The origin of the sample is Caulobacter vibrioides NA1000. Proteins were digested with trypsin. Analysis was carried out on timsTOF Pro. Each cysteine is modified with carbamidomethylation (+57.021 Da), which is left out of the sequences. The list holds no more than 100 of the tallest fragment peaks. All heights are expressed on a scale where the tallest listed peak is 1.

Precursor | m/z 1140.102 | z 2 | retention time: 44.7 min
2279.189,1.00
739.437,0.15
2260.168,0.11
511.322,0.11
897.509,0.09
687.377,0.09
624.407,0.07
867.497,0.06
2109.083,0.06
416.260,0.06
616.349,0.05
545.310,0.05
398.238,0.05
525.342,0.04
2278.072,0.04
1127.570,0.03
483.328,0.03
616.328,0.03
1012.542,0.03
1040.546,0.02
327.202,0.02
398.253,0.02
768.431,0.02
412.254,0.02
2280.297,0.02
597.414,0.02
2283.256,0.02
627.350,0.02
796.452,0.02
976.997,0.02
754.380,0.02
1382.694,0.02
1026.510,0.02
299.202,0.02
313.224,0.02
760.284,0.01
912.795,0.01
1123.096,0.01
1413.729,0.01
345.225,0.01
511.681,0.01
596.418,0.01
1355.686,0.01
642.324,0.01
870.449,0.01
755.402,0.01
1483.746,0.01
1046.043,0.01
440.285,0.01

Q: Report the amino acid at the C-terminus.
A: Arginine, symbol R.

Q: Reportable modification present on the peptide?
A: No, none.

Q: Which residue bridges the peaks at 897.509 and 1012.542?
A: A gap of 115.033 fits aspartate (D), residue mass 115.027.

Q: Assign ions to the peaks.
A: 345.225 is y3 +VAR; 416.260 is y4 +A; 545.310 is y5 +E; 616.349 is y6 +A; 687.377 is y7 +A; 897.509 is y9 +PI; 1012.542 is y10 +D; 1127.570 is y11 +D; 1355.686 is y13 +DL; 1483.746 is y15 +AG; 976.997 is y20^2; 2109.083 is y22 +GV; 327.202 is b4; 398.238 is b5 +A; 511.322 is b6 +I; 624.407 is b7 +L; 739.437 is b8 +D; 796.452 is b9 +G; 867.497 is b10 +A; 1382.694 is b15; 398.253 is y4-H2O; 1046.043 is y22-H2O^2; 483.328 is a6; 596.418 is a7; 2279.189 is p

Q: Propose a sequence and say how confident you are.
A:
#1 AVGVAILDGAGDLDDPIAAEAVAR | 0.99

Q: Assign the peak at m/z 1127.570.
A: That peak, m/z 1127.570, is y11: the last 11 residues (DDPIAAEAVAR), charge 1+.

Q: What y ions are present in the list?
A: y3, y4, y5, y6, y7, y9, y10, y11, y13, y15, y20 and y22.